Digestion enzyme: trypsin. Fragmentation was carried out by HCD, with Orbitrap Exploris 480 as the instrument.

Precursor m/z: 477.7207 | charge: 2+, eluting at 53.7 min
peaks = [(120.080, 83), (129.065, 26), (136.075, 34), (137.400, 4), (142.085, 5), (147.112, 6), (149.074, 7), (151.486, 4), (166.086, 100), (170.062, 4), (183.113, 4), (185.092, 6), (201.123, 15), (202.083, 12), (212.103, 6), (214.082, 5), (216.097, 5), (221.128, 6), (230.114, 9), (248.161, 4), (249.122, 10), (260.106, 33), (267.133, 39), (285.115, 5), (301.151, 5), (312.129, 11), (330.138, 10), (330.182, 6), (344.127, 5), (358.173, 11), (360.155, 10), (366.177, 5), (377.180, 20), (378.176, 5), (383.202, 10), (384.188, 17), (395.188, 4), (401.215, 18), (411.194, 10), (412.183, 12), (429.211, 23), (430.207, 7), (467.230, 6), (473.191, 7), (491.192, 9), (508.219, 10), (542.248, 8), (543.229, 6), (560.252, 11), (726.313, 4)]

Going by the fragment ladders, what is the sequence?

With a charge of 2+, the precursor at m/z 477.7207 amounts to 953.427 Da as a neutral molecule.

y ions, from the C-terminus, starting at water plus a proton (19.018):
y1 166.086: +147.068 = F
y2 267.133: +101.047 = T
y3 395.188: +128.055 = Q
Delta (MH+ - last y): 559.25 = a stretch that the mass alone does not identify

b ladder (N-terminus first), start = proton (1.007):
b ion 129.065: +128.058 = possibly Q, or A + G (order not shown)
b ion 216.097: +87.032 = S
b ion 330.138: +114.041 = N
b ion 429.211: +99.073 = V
b ion 560.252: +131.041 = M
MH+ less water exceeds the last b ion by 376.17, corresponding to a stretch that the mass alone does not identify

These singly charged ions give only part of the sequence: <128.058>SNVMQTF.

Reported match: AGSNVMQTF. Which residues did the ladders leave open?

128.058 Da is AG, whose residues add up to 128.059.
Calculated mass 953.428 Da; observed 953.427 Da.

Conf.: very strong, 99%
Fragment ions:
166.09: y1
267.13: y2
395.19: y3
129.07: b2
216.10: b3
330.14: b4
429.21: b5
560.25: b6
249.12: y2-18
377.18: y3-18
508.22: y4-18
312.13: b4-18
411.19: b5-18
412.18: b5-17
543.23: b6-17
401.22: a5
202.08: int SN
212.10: int QT-18
230.11: int QT
260.11: int MQ
301.15: int SNV
358.17: int GSNV
120.08: immonium F